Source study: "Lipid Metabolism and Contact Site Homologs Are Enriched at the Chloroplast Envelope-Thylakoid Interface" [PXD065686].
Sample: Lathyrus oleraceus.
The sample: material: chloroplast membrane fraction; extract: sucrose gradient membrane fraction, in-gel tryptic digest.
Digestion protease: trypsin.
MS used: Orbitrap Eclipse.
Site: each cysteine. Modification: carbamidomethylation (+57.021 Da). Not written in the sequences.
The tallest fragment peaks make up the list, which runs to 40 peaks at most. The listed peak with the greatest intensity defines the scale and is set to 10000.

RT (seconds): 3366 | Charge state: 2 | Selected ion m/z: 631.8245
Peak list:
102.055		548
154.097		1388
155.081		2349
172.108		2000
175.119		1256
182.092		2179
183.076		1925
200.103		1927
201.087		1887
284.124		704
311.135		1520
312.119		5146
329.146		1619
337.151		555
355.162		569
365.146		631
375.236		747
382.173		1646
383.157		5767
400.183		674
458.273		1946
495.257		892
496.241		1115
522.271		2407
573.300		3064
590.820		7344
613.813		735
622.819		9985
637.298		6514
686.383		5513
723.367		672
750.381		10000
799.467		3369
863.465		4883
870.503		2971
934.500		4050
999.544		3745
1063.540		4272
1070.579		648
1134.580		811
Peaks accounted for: 175.119 is y1; 375.236 is y3; 522.271 is y4; 637.298 is y5; 750.381 is y6; 863.465 is y7; 934.500 is y8; 1063.540 is y9; 1134.580 is y10; 200.103 is b2; 329.146 is b3; 400.183 is b4; 458.273 is y4-CH4SO; 573.300 is y5-CH4SO; 686.383 is y6-CH4SO; 799.467 is y7-CH4SO; 870.503 is y8-CH4SO; 999.544 is y9-CH4SO; 1070.579 is y10-CH4SO; 182.092 is b2-H2O; 183.076 is b2-NH3; 311.135 is b3-H2O; 312.119 is b3-NH3; 382.173 is b4-H2O; 383.157 is b4-NH3; 495.257 is b5-H2O; 496.241 is b5-NH3; 723.367 is b7-H2O; 172.108 is a2; 622.819 is precursor-H2O^2; 201.087 is internal AE; 102.055 is imm(E)
Plausible peptides:
* QAEALLDM[Oxidation]SLR: 99%
Calculated mass: 1261.6336 Da
Mass error: +0.6 ppm
Intensity explained: 87%
Cleavages seen: 9 of 10
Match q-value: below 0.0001
Measured neutral mass: 1261.634 Da
Order taken from the database: S9-L10